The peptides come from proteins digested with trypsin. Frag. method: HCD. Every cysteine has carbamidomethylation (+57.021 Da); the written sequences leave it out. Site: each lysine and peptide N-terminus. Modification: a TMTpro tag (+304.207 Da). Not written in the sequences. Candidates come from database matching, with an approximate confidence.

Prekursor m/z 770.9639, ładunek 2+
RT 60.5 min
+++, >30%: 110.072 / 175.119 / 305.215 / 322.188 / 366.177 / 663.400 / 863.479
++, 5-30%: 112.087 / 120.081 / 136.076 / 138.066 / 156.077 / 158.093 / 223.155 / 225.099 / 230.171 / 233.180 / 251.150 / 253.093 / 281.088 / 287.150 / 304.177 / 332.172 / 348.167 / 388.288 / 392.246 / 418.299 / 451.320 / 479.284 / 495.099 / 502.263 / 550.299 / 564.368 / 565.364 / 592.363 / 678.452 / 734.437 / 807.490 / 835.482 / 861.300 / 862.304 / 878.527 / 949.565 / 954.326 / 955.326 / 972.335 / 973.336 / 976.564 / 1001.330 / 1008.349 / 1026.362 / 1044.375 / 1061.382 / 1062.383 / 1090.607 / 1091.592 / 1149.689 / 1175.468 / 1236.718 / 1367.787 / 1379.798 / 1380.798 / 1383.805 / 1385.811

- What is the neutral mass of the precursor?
  Subtract 1.00728 from the m/z and multiply the result by 2: 1539.913 Da.

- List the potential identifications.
  SSLAAELNK
Certainty: very high

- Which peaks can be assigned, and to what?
  - whole tag, 305.22
- b1, 392.25
- y1, 451.32
- b2, 479.28
- a3, 564.37
- y2, 565.36
- b3, 592.36
- b4, 663.40
- y3, 678.45
- b5, 734.44
- y4, 807.49
- a6, 835.48
- b6, 863.48
- y5, 878.53
- y6, 949.57
- b7, 976.56
- b8, 1090.61
- y8, 1149.69